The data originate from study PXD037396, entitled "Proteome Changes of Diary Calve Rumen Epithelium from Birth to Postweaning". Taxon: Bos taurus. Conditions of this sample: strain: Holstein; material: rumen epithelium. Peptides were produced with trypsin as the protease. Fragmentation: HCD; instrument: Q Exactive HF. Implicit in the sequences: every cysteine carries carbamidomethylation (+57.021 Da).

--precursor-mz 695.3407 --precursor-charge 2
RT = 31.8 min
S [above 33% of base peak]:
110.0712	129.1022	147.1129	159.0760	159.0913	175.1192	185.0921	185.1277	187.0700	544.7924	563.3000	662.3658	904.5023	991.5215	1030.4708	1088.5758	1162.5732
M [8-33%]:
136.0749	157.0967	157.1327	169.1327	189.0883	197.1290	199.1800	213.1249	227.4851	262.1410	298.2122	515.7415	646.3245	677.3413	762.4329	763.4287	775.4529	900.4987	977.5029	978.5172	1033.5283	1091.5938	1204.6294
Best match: GEDPSELVTTVDK
Estimated confidence: 0.99
Modifications: none
Chemical formula: C58H96N14O25
Precursor error: -0.2 ppm
Intensity explained: 38%
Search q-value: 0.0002
Peak labels:
y1+ +K 147.1129
y2+ +D 262.1410
y5+ +TTV 563.3000
y6+ +V 662.3658
y7+ +L 775.4529
y8+ +E 904.5023
y9+ +S 991.5215
y10+ +P 1088.5758
y10++ 544.7924
b2+ +GE 187.0700
y1-H2O+ 129.1022
a2+ 159.0760